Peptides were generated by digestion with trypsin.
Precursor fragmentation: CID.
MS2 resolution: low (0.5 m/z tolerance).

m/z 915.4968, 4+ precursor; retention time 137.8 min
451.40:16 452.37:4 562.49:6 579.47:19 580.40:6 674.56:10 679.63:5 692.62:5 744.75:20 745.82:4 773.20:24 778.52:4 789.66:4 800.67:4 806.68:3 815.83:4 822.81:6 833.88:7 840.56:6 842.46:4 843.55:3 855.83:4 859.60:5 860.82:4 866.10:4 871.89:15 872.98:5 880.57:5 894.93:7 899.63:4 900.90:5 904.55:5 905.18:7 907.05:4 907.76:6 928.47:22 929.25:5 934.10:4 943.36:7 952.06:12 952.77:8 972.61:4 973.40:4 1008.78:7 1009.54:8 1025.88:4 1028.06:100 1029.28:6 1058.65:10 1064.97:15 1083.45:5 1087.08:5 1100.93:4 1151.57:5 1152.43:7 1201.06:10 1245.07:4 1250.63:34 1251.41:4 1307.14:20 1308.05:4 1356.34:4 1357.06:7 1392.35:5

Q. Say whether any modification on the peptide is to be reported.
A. Reportable modification: yes; a TMTpro tag on the N-terminus and a TMTpro tag on K29.

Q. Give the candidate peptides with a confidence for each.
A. (tmtpro)-QLQPASELWSSDGAAGLVGSLQEVTIHEK(tmtpro) (confidence 99%)

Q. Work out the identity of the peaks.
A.
451.40  y1
452.37  y1 M+1
562.49  y2-18
674.56  b3
744.75  y10^2+
773.20  y11^2+
842.46  b5
907.76  y14^2+
952.06  b16^2+
1058.65  b7
1064.97  y18^2+
1250.63  b22^2+

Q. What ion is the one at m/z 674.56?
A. The peak at m/z 674.56 is the ion b3, which here means the first 3 residues (QLQ), charge 1+.

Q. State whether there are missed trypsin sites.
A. None were missed.

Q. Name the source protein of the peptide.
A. Anaphase-promoting complex subunit 1 (ANAPC1, Q9H1A4), residues 41 to 69.